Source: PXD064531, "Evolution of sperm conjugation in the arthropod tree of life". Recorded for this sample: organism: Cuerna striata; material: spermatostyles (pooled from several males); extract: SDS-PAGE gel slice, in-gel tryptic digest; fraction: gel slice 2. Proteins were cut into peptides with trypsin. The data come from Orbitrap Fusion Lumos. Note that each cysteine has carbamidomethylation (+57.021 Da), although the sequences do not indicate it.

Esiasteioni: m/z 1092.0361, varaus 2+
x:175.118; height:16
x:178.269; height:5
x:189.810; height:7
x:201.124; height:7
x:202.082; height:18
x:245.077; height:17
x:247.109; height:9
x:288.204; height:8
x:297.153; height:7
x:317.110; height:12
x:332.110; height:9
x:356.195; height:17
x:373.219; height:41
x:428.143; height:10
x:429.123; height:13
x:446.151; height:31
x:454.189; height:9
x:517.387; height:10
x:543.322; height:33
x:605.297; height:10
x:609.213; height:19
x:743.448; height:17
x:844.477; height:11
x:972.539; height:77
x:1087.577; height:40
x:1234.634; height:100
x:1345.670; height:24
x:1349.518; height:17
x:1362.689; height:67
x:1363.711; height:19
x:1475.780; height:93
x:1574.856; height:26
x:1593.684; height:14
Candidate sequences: {"NSDEYVIQFDQTSLGLPTR": "confident, 99%"}
Modifications: none; Monoisotopic mass: 2182.0542 Da; Mass error: +1.6 ppm; Cleavages seen: 14 of 18; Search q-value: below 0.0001; Precursor neutral mass: 2182.058 Da
Fragment annotation:
- y1 +R, 175.12
- y3 +PT, 373.22
- y5 +GL, 543.32
- y7 +SL, 743.45
- y8 +T, 844.48
- y9 +Q, 972.54
- y10 +D, 1087.58
- y11 +F, 1234.63
- y12 +Q, 1362.69
- y13 +I, 1475.78
- y14 +V, 1574.86
- b2 +NS, 202.08
- b3 +D, 317.11
- b4 +E, 446.15
- b5 +Y, 609.21
- y3-NH3, 356.20
- y12-NH3, 1345.67
- b4-H2O, 428.14
- b4-NH3, 429.12
- SL internal, 201.12
- DE internal, 245.08
- SDE internal, 332.11